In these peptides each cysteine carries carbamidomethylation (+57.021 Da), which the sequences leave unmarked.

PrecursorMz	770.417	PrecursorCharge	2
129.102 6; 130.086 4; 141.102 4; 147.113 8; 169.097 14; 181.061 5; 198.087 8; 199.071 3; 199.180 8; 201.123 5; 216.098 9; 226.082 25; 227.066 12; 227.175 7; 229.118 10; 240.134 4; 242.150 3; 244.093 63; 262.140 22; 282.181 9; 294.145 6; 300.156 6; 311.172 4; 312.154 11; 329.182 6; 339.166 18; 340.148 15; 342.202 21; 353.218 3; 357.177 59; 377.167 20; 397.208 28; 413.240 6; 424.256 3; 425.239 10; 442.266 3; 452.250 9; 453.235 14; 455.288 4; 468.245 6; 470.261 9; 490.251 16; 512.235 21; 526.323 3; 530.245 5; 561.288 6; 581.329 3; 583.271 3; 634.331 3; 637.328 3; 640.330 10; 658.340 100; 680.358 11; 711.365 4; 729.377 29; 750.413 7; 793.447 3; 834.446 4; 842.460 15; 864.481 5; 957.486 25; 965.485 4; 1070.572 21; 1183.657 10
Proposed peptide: QDILLDLAPALDDK (very high)
Calculated mass: 1538.8192 Da; Share of listed intensity explained: 88%; Measured neutral mass: 1538.819 Da
Peak annotations:
ion	m/z
y6	658.340
b2	244.093
b3	357.177
y7	729.377
DLAP internal	397.208
y9	957.486
b2-H2O	226.082
y2	262.140
DIL internal	342.202
y10	1070.572
PALDD internal	512.235
y3	377.167
b3-H2O	339.166
y4	490.251
y8	842.460
b3-NH3	340.148
AP internal	169.097
b4-NH3	453.235
b2-NH3	227.066
b6-H2O	680.358
DI internal	229.118
y6-H2O	640.330
y11	1183.657
b4	470.261
LAP internal	282.181
a2	216.098
b4-H2O	452.250
y1	147.113
IL-CO internal	199.180
IL internal	227.175
a3	329.182
LDLA internal	413.240
DLA internal	300.156
y1-H2O	129.102
y5	561.288
DI-CO internal	201.123
b8-H2O	864.481
AP-CO internal	141.102
DILL internal	455.288
y1-NH3	130.086
y7-H2O	711.365
APA internal	240.134
b7-H2O	793.447
a4	442.266
LAPA internal	353.218

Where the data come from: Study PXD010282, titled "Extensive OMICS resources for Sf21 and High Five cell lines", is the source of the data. Species in the dataset: Spodoptera frugiperda and Trichoplusia ni. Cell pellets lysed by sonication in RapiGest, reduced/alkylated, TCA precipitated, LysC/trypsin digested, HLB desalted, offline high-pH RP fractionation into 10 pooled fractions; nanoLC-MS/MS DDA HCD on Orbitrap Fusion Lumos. Recorded for this sample: strain: Sf21; material: cells; extract: tryptic peptides, high pH reversed-phase prefractionated; method: MaxQuant Andromeda peak list, HCD FTMS. Peptides were generated by digestion with trypsin. These are deconvoluted peaks, so an ion of higher charge, the precursor included, can appear at its 1+ m/z.